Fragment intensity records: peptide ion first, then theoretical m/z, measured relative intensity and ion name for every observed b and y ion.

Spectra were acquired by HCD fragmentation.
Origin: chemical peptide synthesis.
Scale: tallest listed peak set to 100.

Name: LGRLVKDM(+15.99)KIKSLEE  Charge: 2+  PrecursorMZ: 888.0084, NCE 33
148.06	5	y1
277.10	8	y2
327.21	14	b3
440.30	4	b4
529.31	14	b9^2
539.37	20	b5
585.85	25	b10^2
605.31	39	y5
649.90	17	b11^2
667.46	20	b6
693.42	19	b12^2
749.96	27	b13^2
782.49	100	b7
814.48	32	b14^2
929.52	10	b8
1057.62	6	b9
1170.70	11	b10

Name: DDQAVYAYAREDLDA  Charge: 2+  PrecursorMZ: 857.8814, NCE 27
205.08	8	y2
231.06	7	b2
359.12	37	b3
430.16	76	b4
529.23	30	b5
692.29	9	b6
718.34	10	y6
763.33	4	b7
789.37	14	y7
952.44	34	y8
1023.47	38	y9
1153.53	4	b10
1186.54	100	y10
1282.57	4	b11
1285.61	27	y11
1356.64	9	y12
1397.60	8	b12

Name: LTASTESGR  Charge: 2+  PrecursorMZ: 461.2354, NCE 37
175.12	29	y1
215.14	20	b2
319.17	30	y3
448.22	22	y4
549.26	20	y5
636.29	42	y6
707.33	100	y7
808.38	43	y8

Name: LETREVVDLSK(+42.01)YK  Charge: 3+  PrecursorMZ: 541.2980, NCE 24
147.11	2	y1
243.13	19	b2
284.16	2	y4^2
310.18	6	y2
315.17	3	b5^2
340.70	8	y5^2
364.70	24	b6^2
398.22	4	y6^2
414.23	9	b7^2
447.75	6	y7^2
471.75	23	b8^2
480.28	11	y3
528.29	4	b9^2
567.31	58	y4
571.81	2	b10^2
629.33	9	b5
639.86	3	y10^2
680.40	29	y5
690.38	100	y11^2
728.39	48	b6
754.90	52	y12^2
795.42	81	y6
827.46	14	b7
894.49	17	y7
942.49	28	b8
1055.57	2	b9

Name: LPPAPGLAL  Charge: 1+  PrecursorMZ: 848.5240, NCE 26
211.14	10	b2
308.20	5	b3
379.23	17	b4
470.30	100	y5
476.29	3	b5
533.31	5	b6
541.33	2	y6
638.39	27	y7
646.39	25	b7
717.43	25	b8
735.44	63	y8

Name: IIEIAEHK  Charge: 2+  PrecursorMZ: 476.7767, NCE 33
147.11	20	y1
227.18	25	b2
284.17	42	y2
356.22	10	b3
413.21	8	y3
420.23	8	y7^2
484.25	25	y4
597.34	30	y5
726.38	100	y6
839.46	29	y7

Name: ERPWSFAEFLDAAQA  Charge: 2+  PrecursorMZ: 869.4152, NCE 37
218.11	20	y2
286.15	18	b2
289.15	6	y3
437.71	6	b7^2
502.24	14	b8^2
569.28	9	b4
575.77	13	b9^2
632.31	8	b10^2
656.32	8	b5
803.38	18	b6
874.42	35	b7
1003.46	100	b8
1150.53	43	b9
1263.62	8	b10
1378.64	74	b11
1449.68	11	b12
1520.72	10	b13

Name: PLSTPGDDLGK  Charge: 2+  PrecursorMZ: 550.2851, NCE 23
147.11	2	y1
204.13	4	y2
211.14	49	b2
298.18	11	b3
317.22	9	y3
351.18	2	y7^2
399.22	16	b4
432.25	4	y4
501.76	1	y10^2
604.29	2	y6
701.35	55	y7
783.35	6	b8
802.39	14	y8
889.43	100	y9
1002.51	16	y10

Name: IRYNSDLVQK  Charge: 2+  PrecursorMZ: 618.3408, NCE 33
147.11	20	y1
270.19	3	b2
275.17	19	y2
374.24	6	y3
375.18	9	b6^2
431.72	3	b7^2
487.32	8	y4
547.30	2	b4
634.33	2	b5
749.36	100	b6
803.43	1	y7
862.44	80	b7
961.51	63	b8
966.49	3	y8
1089.57	19	b9

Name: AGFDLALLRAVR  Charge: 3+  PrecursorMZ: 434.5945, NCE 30
129.07	9	b2
175.12	10	y1
345.22	2	y3
364.25	5	y6^2
391.16	2	b4
399.77	27	y7^2
456.31	70	y8^2
513.82	100	y9^2
587.36	48	y10^2
615.87	82	y11^2

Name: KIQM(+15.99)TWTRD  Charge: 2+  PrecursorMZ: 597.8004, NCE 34
134.04	14	y1
242.19	52	b2
290.15	29	y2
370.24	24	b3
391.19	52	y3
477.21	14	y7^2
517.28	5	b4
531.28	19	b8^2
577.27	67	y4
678.32	76	y5
825.36	43	y6
953.41	100	y7
1066.50	38	y8

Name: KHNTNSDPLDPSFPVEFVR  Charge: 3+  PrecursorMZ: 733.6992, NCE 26
175.12	3	y1
266.16	3	b2
274.19	1	y2
373.71	27	y6^2
399.18	7	b7^2
421.26	4	y3
447.25	11	y7^2
504.25	14	b9^2
539.29	71	y9^2
550.30	6	y4
561.76	74	b10^2
595.29	2	b5
596.80	8	y10^2
610.29	4	b11^2
649.37	7	y5
653.80	10	b12^2
682.33	2	b6
701.87	11	y12^2
727.34	15	b13^2
746.42	100	y6
797.35	38	b7
893.49	18	y7
980.52	16	y8
1007.49	16	b9
1077.57	65	y9
1122.52	52	b10
1192.60	18	y10
1306.60	3	b12
1453.67	4	b13

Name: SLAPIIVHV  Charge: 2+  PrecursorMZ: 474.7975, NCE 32
201.12	100	b2
255.15	65	y2
272.16	10	b3
339.22	76	y6^2
354.21	28	y3
374.74	5	y7^2
467.30	27	y4
580.38	27	y5
677.43	47	y6
748.47	29	y7

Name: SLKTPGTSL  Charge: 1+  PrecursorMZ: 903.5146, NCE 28
219.13	1	y2
320.18	2	y3
329.22	7	b3
430.27	27	b4
474.26	100	y5
527.32	1	b5
575.30	27	y6
584.34	2	b6
685.39	7	b7
703.40	9	y7
772.42	4	b8